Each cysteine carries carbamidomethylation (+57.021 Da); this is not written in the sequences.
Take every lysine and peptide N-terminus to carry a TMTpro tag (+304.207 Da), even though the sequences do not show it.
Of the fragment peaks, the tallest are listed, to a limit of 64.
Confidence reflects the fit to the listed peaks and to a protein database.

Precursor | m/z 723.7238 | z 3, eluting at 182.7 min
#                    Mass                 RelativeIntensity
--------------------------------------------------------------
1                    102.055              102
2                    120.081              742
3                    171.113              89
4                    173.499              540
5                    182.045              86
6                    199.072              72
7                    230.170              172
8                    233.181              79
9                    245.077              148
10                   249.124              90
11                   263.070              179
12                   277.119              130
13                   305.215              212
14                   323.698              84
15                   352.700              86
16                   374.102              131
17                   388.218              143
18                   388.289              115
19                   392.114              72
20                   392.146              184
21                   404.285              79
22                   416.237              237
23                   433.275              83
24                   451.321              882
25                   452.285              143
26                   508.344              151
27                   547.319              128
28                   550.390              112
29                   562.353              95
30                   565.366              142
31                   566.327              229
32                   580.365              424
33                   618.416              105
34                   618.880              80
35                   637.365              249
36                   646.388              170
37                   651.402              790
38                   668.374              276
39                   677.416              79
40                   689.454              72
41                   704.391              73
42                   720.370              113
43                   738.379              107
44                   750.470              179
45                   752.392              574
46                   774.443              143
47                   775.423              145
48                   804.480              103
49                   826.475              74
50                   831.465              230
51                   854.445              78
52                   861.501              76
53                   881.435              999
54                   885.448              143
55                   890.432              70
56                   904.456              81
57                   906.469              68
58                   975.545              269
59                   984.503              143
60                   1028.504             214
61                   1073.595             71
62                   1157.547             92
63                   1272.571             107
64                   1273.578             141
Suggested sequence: VTLADGNPLGCVCGK
Confidence: 99%
Lower-ranked matches: nothing close
Modifications: only the fixed ones
Mass error: -3.8 ppm
Explained intensity: 19%
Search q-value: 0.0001
From protein: Inositol 1,4,5-trisphosphate receptor-interacting protein (Itprip, Q3TNL8)
Position in protein: 244-258
Protein's organism: Mus musculus
Measured neutral mass: 2168.150 Da
Residues whose order the peaks leave open: T2-L3, P8-L9, G10-V12
Matched peaks: 305.215 -> tag ion | 404.285 -> b1 | 451.321 -> y1 | 508.344 -> y2 | 618.416 -> b3 | 668.374 -> y3 | 689.454 -> b4 | 804.480 -> b5 | 861.501 -> b6 | 975.545 -> b7 | 984.503 -> y6
Probable co-eluting peptide: FNADEFEDM(ox)VAEK [z=3] - 566.327 -> b2 | 580.365 -> y2 | 637.365 -> b3 | 651.402 -> y3 | 750.470 -> y4 | 752.392 -> b4 | 881.435 -> b5 | 1028.504 -> b6 | 1157.547 -> b7 | 1272.571 -> b8

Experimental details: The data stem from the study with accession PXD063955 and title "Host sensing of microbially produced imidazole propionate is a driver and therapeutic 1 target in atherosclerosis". The origin of the sample is Mus musculus. Proteins were cut into peptides with trypsin. MS/MS on Orbitrap Fusion, fragmentation by HCD.